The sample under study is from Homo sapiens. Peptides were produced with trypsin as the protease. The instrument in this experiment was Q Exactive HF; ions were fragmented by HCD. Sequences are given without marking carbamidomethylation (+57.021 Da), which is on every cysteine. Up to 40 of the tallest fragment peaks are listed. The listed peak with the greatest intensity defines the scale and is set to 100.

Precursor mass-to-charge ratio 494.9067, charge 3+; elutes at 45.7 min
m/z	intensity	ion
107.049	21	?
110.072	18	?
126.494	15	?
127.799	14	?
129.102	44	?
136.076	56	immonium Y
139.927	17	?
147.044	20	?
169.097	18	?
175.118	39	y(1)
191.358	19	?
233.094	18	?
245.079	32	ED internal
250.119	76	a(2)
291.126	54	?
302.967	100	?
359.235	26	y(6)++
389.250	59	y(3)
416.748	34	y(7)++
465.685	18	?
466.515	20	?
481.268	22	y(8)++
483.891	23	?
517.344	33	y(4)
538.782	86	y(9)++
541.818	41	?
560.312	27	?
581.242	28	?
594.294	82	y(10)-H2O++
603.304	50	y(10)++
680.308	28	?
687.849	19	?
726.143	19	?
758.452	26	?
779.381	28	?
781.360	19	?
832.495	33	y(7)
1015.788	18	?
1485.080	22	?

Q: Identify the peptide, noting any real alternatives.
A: NYEDEDSLKTLR
P(correct): 99%

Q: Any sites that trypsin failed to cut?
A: Total missed: 1 (after K9).

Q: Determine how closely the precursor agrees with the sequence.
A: The expected m/z is 494.9072, making the error -1.0 ppm.